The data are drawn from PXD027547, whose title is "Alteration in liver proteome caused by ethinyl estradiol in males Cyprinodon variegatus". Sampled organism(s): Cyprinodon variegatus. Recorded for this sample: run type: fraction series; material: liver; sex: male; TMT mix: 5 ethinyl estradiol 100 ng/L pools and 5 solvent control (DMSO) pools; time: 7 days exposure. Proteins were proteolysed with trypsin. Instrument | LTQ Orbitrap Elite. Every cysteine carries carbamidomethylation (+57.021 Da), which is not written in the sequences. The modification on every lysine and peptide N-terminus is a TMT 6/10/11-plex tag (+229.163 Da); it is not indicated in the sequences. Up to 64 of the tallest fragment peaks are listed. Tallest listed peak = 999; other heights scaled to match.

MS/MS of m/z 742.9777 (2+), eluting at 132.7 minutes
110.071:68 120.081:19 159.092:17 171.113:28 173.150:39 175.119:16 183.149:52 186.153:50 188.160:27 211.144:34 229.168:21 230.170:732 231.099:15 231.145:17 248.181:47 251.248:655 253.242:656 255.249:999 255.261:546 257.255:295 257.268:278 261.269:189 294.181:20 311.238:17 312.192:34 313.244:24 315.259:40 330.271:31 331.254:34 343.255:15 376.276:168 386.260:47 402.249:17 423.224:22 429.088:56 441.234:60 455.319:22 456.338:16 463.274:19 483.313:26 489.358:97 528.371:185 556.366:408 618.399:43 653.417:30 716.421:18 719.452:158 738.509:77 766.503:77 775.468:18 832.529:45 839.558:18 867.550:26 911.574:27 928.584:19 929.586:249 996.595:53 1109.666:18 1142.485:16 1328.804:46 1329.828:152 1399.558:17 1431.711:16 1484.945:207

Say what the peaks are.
[(376.276, "y1 +K"), (489.358, "y2 +I"), (618.399, "y3 +E"), (929.586, "y6 +TIP"), (556.366, "b3 +VNL"), (867.550, "b6 +TIP"), (996.595, "b7 +E"), (1109.666, "b8 +I"), (911.574, "y6-H2O"), (528.371, "a3"), (839.558, "a6"), (1484.945, "precursor"), (230.170, "whole tag")]

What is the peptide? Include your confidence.
VNLTIPEIK (confidence 90%)

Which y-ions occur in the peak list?
y1, y2, y3 and y6.

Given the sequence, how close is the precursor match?
That is an error of +1.9 ppm, since the calculated m/z is 742.9763.